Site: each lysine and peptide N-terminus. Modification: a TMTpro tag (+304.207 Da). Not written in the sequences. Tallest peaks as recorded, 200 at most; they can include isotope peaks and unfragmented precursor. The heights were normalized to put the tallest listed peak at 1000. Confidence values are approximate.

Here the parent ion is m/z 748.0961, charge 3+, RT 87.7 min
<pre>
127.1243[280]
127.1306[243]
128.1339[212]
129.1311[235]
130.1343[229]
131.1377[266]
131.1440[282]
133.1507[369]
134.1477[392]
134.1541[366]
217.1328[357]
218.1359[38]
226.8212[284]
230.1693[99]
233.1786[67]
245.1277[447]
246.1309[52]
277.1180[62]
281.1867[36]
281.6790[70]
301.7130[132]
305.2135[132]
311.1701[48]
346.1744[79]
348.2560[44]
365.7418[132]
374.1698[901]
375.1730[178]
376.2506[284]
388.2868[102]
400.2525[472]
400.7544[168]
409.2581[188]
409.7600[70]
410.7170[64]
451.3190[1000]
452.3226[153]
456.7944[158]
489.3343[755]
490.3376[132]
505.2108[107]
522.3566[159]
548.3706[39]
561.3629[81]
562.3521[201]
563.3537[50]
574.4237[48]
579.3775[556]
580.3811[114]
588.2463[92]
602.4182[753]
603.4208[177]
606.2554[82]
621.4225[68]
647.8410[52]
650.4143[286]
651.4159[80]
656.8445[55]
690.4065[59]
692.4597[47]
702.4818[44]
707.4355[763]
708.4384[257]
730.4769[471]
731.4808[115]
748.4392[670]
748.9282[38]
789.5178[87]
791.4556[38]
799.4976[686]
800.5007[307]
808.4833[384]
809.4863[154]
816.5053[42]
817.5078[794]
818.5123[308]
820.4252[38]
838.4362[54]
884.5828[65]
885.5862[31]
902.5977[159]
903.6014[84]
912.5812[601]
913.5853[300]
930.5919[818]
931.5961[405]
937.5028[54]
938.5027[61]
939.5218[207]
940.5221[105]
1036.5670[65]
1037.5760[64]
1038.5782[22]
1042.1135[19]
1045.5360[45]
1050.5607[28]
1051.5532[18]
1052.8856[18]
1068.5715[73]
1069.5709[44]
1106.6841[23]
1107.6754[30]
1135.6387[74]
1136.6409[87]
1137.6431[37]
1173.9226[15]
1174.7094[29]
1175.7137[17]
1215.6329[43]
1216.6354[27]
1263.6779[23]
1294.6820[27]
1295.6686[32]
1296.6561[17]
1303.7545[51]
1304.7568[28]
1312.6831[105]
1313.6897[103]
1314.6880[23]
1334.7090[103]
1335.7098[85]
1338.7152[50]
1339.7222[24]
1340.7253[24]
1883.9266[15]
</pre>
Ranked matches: {"ALLQSLPFEMTGAQK": "99%"}
Formula: C89[13C]14H170N20[15N]4O28S | Monoisotopic mass: 2241.2688 Da | Precursor mass error: -1.0 ppm | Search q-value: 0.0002 | Protein: ATP-dependent DNA helicase RecG (recG, Q6MKR1) | Residues: 266-280 | Observed mass: 2241.266 Da
Peak assignments: 127.1243 reporter ion | 127.1306 reporter ion | 128.1339 reporter ion | 129.1311 reporter ion | 130.1343 reporter ion | 131.1377 reporter ion | 131.1440 reporter ion | 133.1507 reporter ion | 134.1477 reporter ion | 134.1541 reporter ion | 217.1328 internal PF-CO | 218.1359 internal PF-CO M+1 | 245.1277 internal PF | 246.1309 internal PF M+1 | 277.1180 internal FE | 281.6790 y2-NH3 2+ | 305.2135 whole tag | 348.2560 a1 | 374.1698 internal PFE | 375.1730 internal PFE M+1 | 376.2506 b1 | 451.3190 y1 | 452.3226 y1 M+1 | 489.3343 b2 | 490.3376 b2 M+1 | 505.2108 internal PFEM | 561.3629 y2-H2O | 562.3521 y2-NH3 | 563.3537 y2-NH3 M+1 | 574.4237 a3 | 579.3775 y2 | 580.3811 y2 M+1 | 602.4182 b3 | 603.4208 b3 M+1 | 606.2554 internal PFEMT | 647.8410 y9-H2O 2+ | 650.4143 y3 | 651.4159 y3 M+1 | 656.8445 y9 2+ | 690.4065 y4-NH3 | 702.4818 a4 | 707.4355 y4 | 708.4384 y4 M+1 | 730.4769 b4 | 731.4808 b4 M+1 | 789.5178 a5 | 791.4556 y5-NH3 | 799.4976 b5-H2O | 800.5007 b5-H2O M+1 | 808.4833 y5 | 809.4863 y5 M+1 | 817.5078 b5 | 818.5123 b5 M+1 | 902.5977 a6 | 903.6014 a6 M+1 | 912.5812 b6-H2O | 913.5853 b6-H2O M+1 | 930.5919 b6 | 931.5961 b6 M+1 | 939.5218 y6 | 940.5221 y6 M+1 | 1050.5607 y7-H2O | 1068.5715 y7 | 1069.5709 y7 M+1 | 1174.7094 b8 | 1175.7137 b8 M+1 | 1215.6329 y8 | 1216.6354 y8 M+1 | 1294.6820 y9-H2O | 1295.6686 y9-NH3 | 1303.7545 b9 | 1304.7568 b9 M+1 | 1312.6831 y9 | 1313.6897 y9 M+1 | 1314.6880 y9 M+2
Likely also present: QFGNSVVVPVFAAVAK, 3+, precursor 747.78. Ions: 522.3566 y2 | 621.4225 y3 | 692.4597 y4 | 838.4362 b5 | 937.5028 b6 | 1036.5670 b7 | 1106.6841 y8 | 1135.6387 b8

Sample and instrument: organism=Bdellovibrio bacteriovorus HD100. Sample details: strain: HD100 and K-12 MG1655; material: cell pellet; genotype: wild type; medium: Ca/HEPES buffer. The digesting enzyme was trypsin. What were the spectra measured on? Orbitrap Fusion Lumos.